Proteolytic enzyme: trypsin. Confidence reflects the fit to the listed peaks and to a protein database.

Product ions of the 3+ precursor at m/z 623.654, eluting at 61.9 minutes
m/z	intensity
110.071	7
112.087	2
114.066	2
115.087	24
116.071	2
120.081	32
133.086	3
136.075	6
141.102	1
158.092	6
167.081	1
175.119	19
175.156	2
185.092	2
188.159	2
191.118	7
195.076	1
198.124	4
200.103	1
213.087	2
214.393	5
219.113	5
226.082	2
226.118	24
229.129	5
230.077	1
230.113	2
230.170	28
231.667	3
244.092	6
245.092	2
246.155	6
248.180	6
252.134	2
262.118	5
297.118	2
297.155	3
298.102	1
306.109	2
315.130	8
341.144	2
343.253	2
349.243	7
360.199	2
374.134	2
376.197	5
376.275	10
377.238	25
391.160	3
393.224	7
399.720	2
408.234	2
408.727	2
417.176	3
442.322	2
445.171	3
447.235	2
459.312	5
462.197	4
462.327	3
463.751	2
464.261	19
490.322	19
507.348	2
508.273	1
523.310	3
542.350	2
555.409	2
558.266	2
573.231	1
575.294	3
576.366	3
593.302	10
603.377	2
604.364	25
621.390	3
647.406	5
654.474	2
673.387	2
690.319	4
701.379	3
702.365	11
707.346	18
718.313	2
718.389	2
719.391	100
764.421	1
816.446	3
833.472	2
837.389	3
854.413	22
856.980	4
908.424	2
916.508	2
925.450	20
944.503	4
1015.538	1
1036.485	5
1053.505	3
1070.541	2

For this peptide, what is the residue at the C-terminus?
Arginine, i.e. R.

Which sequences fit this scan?
(+229.16)-FLNDPQAFNEAFAR (firm)

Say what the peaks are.
719.391 b4; 120.081 immonium F; 230.170 cleaved tag; 377.238 b1; 604.364 b3; 226.118 PQ internal; 854.413 y7; 925.450 y8; 175.119 y1; 464.261 y4; 490.322 b2; 707.346 y6; 702.365 b4-NH3; 593.302 y5; 315.130 NEA internal; 191.118 AF-CO internal; 349.243 a1; 393.224 y3; 244.092 NE internal; 246.155 y2; 158.092 y1-NH3; 262.118 FN internal; 1036.485 y9-NH3; 229.129 y2-NH3; 219.113 AF internal; 376.197 y3-NH3; 944.503 b6; 462.197 AFNE internal; 690.319 y12^2+; 198.124 PQ-CO internal; 576.366 a3; 816.446 b5; 575.294 y5-H2O; 701.379 b4-H2O; 837.389 y7-NH3; 462.327 a2; 391.160 FNE internal; 297.155 y5^2+; 1053.505 y9; 213.087 DP internal; 185.092 DP-CO internal; 916.508 a6; 908.424 y8-NH3; 341.144 DPQ internal; 112.087 immonium R-NH3; 226.082 NE-H2O internal; 297.118 NEA-H2O internal; 447.235 y4-NH3; 558.266 PQAFN internal; 230.077 ND internal; 200.103 QA internal; 1015.538 b7

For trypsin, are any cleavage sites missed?
Zero missed sites.

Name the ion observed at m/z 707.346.
m/z 707.346, ion y6, the last 6 residues (NEAFAR), charge 1+.